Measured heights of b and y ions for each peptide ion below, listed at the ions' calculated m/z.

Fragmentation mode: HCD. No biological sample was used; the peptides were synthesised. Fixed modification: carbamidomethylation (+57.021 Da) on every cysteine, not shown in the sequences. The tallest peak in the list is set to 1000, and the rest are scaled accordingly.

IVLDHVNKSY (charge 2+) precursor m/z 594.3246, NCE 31
1. 182.081 = 500 [y1]
2. 213.160 = 1000 [b2]
3. 269.113 = 460 [y2]
4. 326.244 = 60 [b3]
5. 374.193 = 210 [y6 2+]
6. 397.208 = 120 [y3]
7. 431.706 = 140 [y7 2+]
8. 441.271 = 60 [b4]
9. 460.272 = 50 [b8 2+]
10. 488.248 = 500 [y8 2+]
11. 503.788 = 280 [b9 2+]
12. 511.251 = 230 [y4]
13. 537.783 = 370 [y9 2+]
14. 578.330 = 190 [b5]
15. 610.320 = 130 [y5]
16. 677.398 = 190 [b6]
17. 747.378 = 280 [y6]
18. 791.441 = 130 [b7]
19. 862.405 = 200 [y7]
20. 919.536 = 140 [b8]
21. 975.489 = 430 [y8]
22. 1006.568 = 40 [b9]
23. 1074.558 = 80 [y9]

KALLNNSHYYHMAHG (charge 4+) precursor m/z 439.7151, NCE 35
1. 200.139 = 63 [b2]
2. 213.098 = 1000 [y2]
3. 239.104 = 16 [y6 3+]
4. 276.621 = 95 [y5 2+]
5. 284.135 = 349 [y3]
6. 313.223 = 190 [b3]
7. 339.145 = 95 [y8 3+]
8. 358.153 = 48 [y6 2+]
9. 368.156 = 63 [y9 3+]
10. 415.176 = 333 [y4]
11. 426.307 = 127 [b4]
12. 439.684 = 79 [y7 2+]
13. 439.746 = 48 [b8 2+]
14. 481.879 = 32 [y12 3+]
15. 508.214 = 238 [y8 2+]
16. 540.350 = 32 [b5]
17. 551.730 = 111 [y9 2+]
18. 552.235 = 254 [y5]
19. 608.751 = 79 [y10 2+]
20. 654.393 = 16 [b6]
21. 665.773 = 175 [y11 2+]
22. 715.298 = 175 [y6]
23. 722.315 = 159 [y12 2+]
24. 878.361 = 143 [y7]
25. 1015.420 = 48 [y8]
26. 1102.452 = 32 [y9]

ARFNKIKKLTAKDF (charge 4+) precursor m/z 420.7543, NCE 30
1. 166.086 = 1000 [y1]
2. 228.146 = 250 [b2]
3. 281.113 = 188 [y2]
4. 291.150 = 125 [y5 2+]
5. 329.547 = 219 [b8 3+]
6. 365.722 = 281 [b6 2+]
7. 367.241 = 469 [b9 3+]
8. 375.214 = 188 [b3]
9. 409.208 = 281 [y3]
10. 411.740 = 94 [y7 2+]
11. 429.769 = 344 [b7 2+]
12. 467.301 = 656 [b12 3+]
13. 475.787 = 562 [y8 2+]
14. 480.245 = 500 [y4]
15. 489.257 = 375 [b4]
16. 493.817 = 375 [b8 2+]
17. 505.644 = 688 [b13 3+]
18. 532.329 = 312 [y9 2+]
19. 550.359 = 219 [b9 2+]
20. 581.293 = 688 [y5]
21. 617.352 = 812 [b5]
22. 636.401 = 438 [b11 2+]
23. 694.377 = 281 [y6]
24. 730.436 = 250 [b6]
25. 822.472 = 125 [y7]
26. 858.531 = 219 [b7]

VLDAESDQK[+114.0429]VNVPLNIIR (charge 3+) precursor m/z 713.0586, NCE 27
1. 175.119 = 40 [y1]
2. 213.160 = 150 [b2]
3. 288.203 = 30 [y2]
4. 328.187 = 100 [b3]
5. 363.237 = 180 [y6 2+]
6. 399.224 = 30 [b4]
7. 401.287 = 20 [y3]
8. 412.771 = 20 [y7 2+]
9. 515.330 = 50 [y4]
10. 528.266 = 40 [b5]
11. 550.765 = 30 [b9 2+]
12. 615.298 = 10 [b6]
13. 628.414 = 40 [y5]
14. 640.396 = 20 [y10 2+]
15. 657.320 = 60 [b11 2+]
16. 704.425 = 20 [y11 2+]
17. 706.854 = 40 [b12 2+]
18. 725.467 = 1000 [y6]
19. 730.325 = 20 [b7]
20. 805.455 = 50 [y13 2+]
21. 824.535 = 90 [y7]
22. 858.384 = 30 [b8]
23. 869.976 = 30 [y14 2+]
24. 905.495 = 40 [y15 2+]
25. 938.578 = 260 [y8]
26. 963.008 = 140 [y16 2+]
27. 1019.550 = 30 [y17 2+]
28. 1037.647 = 90 [y9]
29. 1100.522 = 40 [b9]
30. 1199.590 = 30 [b10]
31. 1279.784 = 20 [y10]
32. 1313.633 = 20 [b11]
33. 1412.702 = 20 [b12]

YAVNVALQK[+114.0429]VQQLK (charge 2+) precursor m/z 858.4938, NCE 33
1. 147.113 = 90 [y1]
2. 235.108 = 730 [b2]
3. 260.197 = 120 [y2]
4. 334.176 = 220 [b3]
5. 448.219 = 420 [b4]
6. 493.293 = 20 [y7 2+]
7. 516.314 = 310 [y4]
8. 547.287 = 190 [b5]
9. 549.835 = 40 [y8 2+]
10. 585.354 = 60 [y9 2+]
11. 615.382 = 330 [y5]
12. 618.325 = 90 [b6]
13. 634.888 = 40 [y10 2+]
14. 691.909 = 50 [y11 2+]
15. 731.409 = 40 [b7]
16. 741.444 = 40 [y12 2+]
17. 857.520 = 360 [y6]
18. 859.467 = 30 [b8]
19. 985.579 = 370 [y7]
20. 1098.663 = 550 [y8]
21. 1101.605 = 30 [b9]
22. 1169.700 = 1000 [y9]
23. 1200.674 = 20 [b10]
24. 1268.769 = 190 [y10]
25. 1382.811 = 230 [y11]
26. 1481.880 = 40 [y12]

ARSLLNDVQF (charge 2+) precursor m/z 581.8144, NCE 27
1. 166.086 = 180 [y1]
2. 294.145 = 220 [y2]
3. 328.198 = 10 [b6 2+]
4. 385.711 = 250 [b7 2+]
5. 393.213 = 10 [y3]
6. 428.262 = 50 [b4]
7. 435.246 = 80 [b8 2+]
8. 499.275 = 30 [b9 2+]
9. 541.346 = 130 [b5]
10. 655.389 = 110 [b6]
11. 770.416 = 1000 [b7]
12. 869.484 = 780 [b8]
13. 997.543 = 260 [b9]